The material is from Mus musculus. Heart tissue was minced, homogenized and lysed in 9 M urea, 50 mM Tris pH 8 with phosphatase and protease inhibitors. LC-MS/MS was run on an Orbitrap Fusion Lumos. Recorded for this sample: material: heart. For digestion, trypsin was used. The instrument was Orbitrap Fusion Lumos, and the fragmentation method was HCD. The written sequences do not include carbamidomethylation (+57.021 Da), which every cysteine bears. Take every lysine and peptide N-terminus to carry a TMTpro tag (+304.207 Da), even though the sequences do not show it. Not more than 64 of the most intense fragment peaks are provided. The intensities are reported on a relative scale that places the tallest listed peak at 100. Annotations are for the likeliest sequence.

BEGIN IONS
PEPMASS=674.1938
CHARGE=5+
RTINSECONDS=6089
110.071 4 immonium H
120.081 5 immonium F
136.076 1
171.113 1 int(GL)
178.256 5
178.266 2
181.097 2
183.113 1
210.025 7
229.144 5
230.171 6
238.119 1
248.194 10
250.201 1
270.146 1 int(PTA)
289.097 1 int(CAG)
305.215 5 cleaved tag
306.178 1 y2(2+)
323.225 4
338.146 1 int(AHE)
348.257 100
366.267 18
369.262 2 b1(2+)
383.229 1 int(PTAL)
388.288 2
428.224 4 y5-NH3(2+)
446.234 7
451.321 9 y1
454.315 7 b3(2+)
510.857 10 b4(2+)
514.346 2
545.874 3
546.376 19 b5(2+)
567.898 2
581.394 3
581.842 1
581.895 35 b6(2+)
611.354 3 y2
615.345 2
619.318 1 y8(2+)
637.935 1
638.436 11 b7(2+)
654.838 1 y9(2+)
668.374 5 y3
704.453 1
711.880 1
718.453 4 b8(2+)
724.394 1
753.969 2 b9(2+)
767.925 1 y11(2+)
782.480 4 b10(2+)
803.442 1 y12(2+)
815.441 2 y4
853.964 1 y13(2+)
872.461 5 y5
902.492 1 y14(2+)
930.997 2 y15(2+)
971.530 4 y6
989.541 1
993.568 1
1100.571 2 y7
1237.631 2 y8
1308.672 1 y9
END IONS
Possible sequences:
#1 KGLIAAICAGPTALLAHEVGFGCK (high)
Chemical formula: C133[13C]21H255N33[15N]6O39S2; Intensity explained: 46%; Backbone bonds with an ion: 21 of 23; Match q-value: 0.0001; Organism: Mus musculus; Neutral mass: 3365.933 Da; Order taken from the database: G2-L3